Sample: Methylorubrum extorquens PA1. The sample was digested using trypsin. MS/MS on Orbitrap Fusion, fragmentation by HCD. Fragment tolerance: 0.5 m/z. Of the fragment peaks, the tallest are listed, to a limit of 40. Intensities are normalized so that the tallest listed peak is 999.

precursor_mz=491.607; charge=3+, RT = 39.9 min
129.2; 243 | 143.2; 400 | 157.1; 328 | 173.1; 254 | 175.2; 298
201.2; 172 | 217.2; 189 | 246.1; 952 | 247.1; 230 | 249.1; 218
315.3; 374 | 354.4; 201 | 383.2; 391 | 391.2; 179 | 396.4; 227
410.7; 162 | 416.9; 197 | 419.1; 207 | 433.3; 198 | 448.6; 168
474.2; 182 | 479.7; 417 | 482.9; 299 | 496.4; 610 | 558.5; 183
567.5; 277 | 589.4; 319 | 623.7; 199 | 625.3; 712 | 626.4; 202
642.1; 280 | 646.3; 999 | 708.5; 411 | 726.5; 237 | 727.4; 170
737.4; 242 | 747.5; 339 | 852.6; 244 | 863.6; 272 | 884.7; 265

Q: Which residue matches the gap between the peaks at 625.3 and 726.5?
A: Observed 101.2, residue mass 101.0, matched to threonine (T).

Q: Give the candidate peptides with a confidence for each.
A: RILIETTGVEDAR (prob. 0.99)

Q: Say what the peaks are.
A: 129.2 is a(1), 157.1 is y(1)-H2O, 175.2 is y(1), 246.1 is y(2), 249.1 is b(4)++, 383.2 is b(3), 496.4 is b(4), 589.4 is y(5), 625.3 is b(5), 626.4 is b(5) iso1, 646.3 is y(6), 726.5 is b(6), 747.5 is y(7), 884.7 is b(8)

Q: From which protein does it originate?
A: MoxR family ATPase (KEC54_08470, A0AAX3WJH0), residues 205 to 217; the same sequence is also encoded elsewhere (other genes: 1).

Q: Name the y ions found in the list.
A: y1, y2, y5, y6 and y7.